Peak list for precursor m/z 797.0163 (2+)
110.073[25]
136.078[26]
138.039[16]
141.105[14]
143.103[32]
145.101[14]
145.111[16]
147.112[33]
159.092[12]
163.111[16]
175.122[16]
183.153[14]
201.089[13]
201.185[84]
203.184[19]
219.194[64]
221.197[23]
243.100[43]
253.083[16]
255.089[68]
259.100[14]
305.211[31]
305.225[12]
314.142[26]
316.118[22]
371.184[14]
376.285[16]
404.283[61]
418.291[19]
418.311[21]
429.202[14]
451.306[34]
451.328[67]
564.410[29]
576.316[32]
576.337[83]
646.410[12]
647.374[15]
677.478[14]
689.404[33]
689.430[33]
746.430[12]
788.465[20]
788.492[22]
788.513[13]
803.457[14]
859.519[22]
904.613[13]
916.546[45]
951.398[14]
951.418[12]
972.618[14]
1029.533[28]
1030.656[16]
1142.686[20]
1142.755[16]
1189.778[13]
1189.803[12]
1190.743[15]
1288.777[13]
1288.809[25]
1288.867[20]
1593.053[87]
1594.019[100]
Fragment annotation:
- 376.285: a1
- 404.283: b1
- 564.410: y2
- 576.337: b3
- 677.478: y3
- 689.404: b4
- 788.492: b5
- 788.513: y4-NH3
- 904.613: y5
- 916.546: b6
- 1142.686: b8
Call: (+304.21)-VGDIVQLLK(+304.21) (prob. 99%)
Modified residues: an iTRAQ 8-plex tag on the N-terminus and an iTRAQ 8-plex tag on K9 | Molecular formula: C59[13C]14H129N17[15N]2O19 | Calculated monoisotopic mass: 1592.0123 Da | Mass error: +3.6 ppm | Backbone bonds with an ion: 7 of 8 | Precursor neutral mass: 1592.018 Da | Order not shown by the fragments: G2-D3

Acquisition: Species: Arachis hypogaea. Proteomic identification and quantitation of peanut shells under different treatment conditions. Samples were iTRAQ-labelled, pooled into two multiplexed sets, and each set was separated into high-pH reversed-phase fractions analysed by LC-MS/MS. Sample conditions: run type: fraction series; material: shell; extract: high-pH reversed-phase peptide fraction; itraq channels: mixed treatment conditions. Digest: trypsin. The instrument in this experiment was TripleTOF 5600.